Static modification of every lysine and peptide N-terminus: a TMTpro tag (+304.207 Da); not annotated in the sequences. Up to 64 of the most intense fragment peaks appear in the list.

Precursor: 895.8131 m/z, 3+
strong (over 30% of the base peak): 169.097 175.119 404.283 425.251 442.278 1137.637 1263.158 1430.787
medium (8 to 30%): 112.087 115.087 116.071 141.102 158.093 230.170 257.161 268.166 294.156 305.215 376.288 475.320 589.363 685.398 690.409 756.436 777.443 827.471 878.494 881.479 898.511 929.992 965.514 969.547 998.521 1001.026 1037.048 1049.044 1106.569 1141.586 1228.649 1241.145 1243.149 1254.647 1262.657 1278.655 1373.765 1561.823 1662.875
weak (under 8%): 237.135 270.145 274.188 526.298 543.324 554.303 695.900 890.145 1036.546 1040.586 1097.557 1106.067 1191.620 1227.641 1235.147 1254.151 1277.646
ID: VANTSTQTMGPRPAAAAAAATPAVR
ID confidence: 99%
Competing matches: none
Chemical formula: C107[13C]7H194N34[15N]2O36S
Calculated monoisotopic mass: 2684.4353 Da
Protein match: Polyadenylate-binding protein 1 (PABPC1, P11940)
Location: 482-506
Protein's organism: Homo sapiens
Order taken from the database: Q7-G10, P11-R12, P22-A23
Peak annotations: y1 (175.119), y2 (274.188), y4 (442.278), y5 (543.324), y7 (685.398), y8 (756.436), y9 (827.471), y10 (898.511), y11 (969.547), y12 (1040.586), y13 (1137.637), y15 2+ (695.900), y21 2+ (998.521), y22 2+ (1049.044), y23 2+ (1106.067), y24 2+ (1141.586), b1 (404.283), b2 (475.320), b3 (589.363), b4 (690.409), b5 (777.443), b6 (878.494), b16 2+ (929.992), b17 2+ (965.514), b18 2+ (1001.026), b19 2+ (1036.546), y1-NH3 (158.093), y2-NH3 (257.161), y4-NH3 (425.251), y5-NH3 (526.298), y10-NH3 (881.479), y15-NH3 (1373.765), y16-NH3 (1430.787), y17-NH3 (1561.823), y18-NH3 (1662.875), y23-NH3 2+ (1097.557), b10-H2O (1277.646), a1 (376.288), parent-NH3 3+ (890.145), int(PA-CO) (141.102), int(PA) (169.097), int(PAV) (268.166), int(ATP) (270.145), imm R-NH3 (112.087), intact tag (305.215), b19 2+ M+1 (1037.048), y23 2+ M+1 (1106.569), b10-H2O M+1 (1278.655)

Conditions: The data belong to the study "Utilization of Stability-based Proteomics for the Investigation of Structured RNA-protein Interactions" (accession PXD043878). The origin of the sample is Homo sapiens. Conditions of this sample: strain: LNCaP; material: nuclear lysate. For digestion, trypsin was used. Data were collected with HCD fragmentation on Orbitrap Exploris 480.